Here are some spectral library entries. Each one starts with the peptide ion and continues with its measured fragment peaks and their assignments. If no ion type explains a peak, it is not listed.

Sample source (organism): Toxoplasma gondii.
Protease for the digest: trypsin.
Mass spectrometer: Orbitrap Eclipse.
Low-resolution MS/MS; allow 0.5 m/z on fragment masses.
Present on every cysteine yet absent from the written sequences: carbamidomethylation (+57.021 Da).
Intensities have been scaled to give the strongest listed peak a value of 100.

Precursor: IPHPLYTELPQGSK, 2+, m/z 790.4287
1370.9   6% "y12 isotope"
1369.9   9% "y12"
1233.8   43% "y11 isotope"
1232.8   69% "y11"
1136.7   9% "y10 isotope"
1135.7   15% "y10"
1065.7   5% "b9 isotope"
1064.6   11% "b9"
1036.7   2% "a9"
1023.6   8% "y9 isotope"
1022.6   16% "y9"
952.6   3% "b8 isotope"
951.6   6% "b8"
860.5   3% "y8 isotope"
859.5   11% "y8"
781.7   10% "p-H2O 2+"
758.5   5% "y7"
734.2   20% "y13 2+"
717.5   9% "b13 2+"
685.7   90% "y12 2+"
676.6   100% "y12-H2O 2+"
629.4   11% "y6"
617.0   24% "y11 2+"
558.4   2% "b5"
517.3   10% "y5 isotope"
516.4   46% "y5"
498.3   4% "y5-H2O"
445.4   3% "b4"
419.3   2% "y4"
348.3   47% "b3"
330.2   17% "b3-H2O"
291.3   10% "y3"
234.2   3% "y2"
211.1   12% "b2"
183.1   11% "a2"
147.2   4% "y1"
129.1   4% "y1-H2O"
110.1   31% "immonium H"
Confidence: confident

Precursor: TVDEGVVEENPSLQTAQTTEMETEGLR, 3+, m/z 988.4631
1467.8   49% "y13 isotope"
1466.8   56% "y13"
1366.8   50% "y12 isotope"
1365.8   70% "y12"
1295.8   62% "y11 isotope"
1294.8   100% "y11"
1167.7   75% "y10 isotope"
1166.6   100% "y10"
1066.5   42% "y9 isotope"
1065.7   98% "y9"
964.6   69% "y8"
946.7   74% "y17 2+"
836.6   48% "y7 isotope"
835.5   78% "y7"
826.5   29% "b16-H2O 2+"
749.4   29% "b14 2+"
705.3   28% "y6 isotope"
704.5   53% "y6"
700.4   41% "b7"
672.4   29% "a7"
601.4   56% "b6"
575.4   65% "y5"
484.3   53% "b5-H2O"
345.3   58% "y3"
316.2   32% "b3"
201.1   43% "b2"
175.1   39% "y1"
173.2   58% "a2"
Confidence: confident

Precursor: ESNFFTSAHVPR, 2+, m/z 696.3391
1061.7   21% "y9"
915.5   26% "y8 isotope"
914.6   51% "y8"
768.5   37% "y7 isotope"
767.5   97% "y7"
687.3   100% "p-H2O 2+"
667.4   20% "y6 isotope"
666.5   42% "y6"
508.5   27% "y4"
450.2   19% "a4"
371.3   19% "y3"
331.1   25% "b3"
313.2   25% "b3-H2O"
272.2   39% "y2"
175.2   28% "y1"
120.1   28% "immonium F"
110.0   53% "immonium H"
Confidence: confident